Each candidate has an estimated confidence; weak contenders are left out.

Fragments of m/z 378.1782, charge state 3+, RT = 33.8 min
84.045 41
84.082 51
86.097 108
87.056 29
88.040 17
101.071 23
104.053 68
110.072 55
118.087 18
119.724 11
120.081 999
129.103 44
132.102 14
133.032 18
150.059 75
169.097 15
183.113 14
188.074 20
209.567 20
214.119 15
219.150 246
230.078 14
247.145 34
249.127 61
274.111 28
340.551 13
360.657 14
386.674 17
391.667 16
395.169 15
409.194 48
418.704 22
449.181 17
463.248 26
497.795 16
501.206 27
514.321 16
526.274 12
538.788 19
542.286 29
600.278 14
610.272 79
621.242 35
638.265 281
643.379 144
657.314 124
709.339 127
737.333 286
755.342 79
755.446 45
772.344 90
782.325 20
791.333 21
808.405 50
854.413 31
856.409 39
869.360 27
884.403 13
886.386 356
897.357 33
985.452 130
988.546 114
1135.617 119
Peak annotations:
150.06: y1
249.13: y2
542.29: y4
657.31: y5
772.34: y6
386.67: y6^2
886.39: y7
985.45: y8
247.15: b2
884.40: b7
869.36: y7-NH3
219.15: a2
856.41: a7
214.12: int VN
230.08: int ND
409.19: int DRH
501.21: int NDDR
87.06: imm(N)
88.04: imm(D)
104.05: imm(M)
110.07: imm(H)
120.08: imm(F)
Sequence: FVNDDRHVM (confidence 99%)
Elemental formula: C48H73N15O15S; Monoisotopic mass: 1131.5131 Da; Mass error: -0.3 ppm; Explained intensity: 55%; From protein: Interleukin enhancer-binding factor 3 (ILF3, Q12906); Measured neutral mass: 1131.513 Da

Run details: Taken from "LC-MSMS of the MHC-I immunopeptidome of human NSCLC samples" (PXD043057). In terms of species, the sample is from Homo sapiens. Conditions of this sample: material: lung tumor tissue; clinical group: non-small cell lung carcinoma; extract: MHC class I immunoprecipitation (W6/32), eluted peptides. No digest: the peptides were measured without adding a protease. The measurements were made on orbitrap.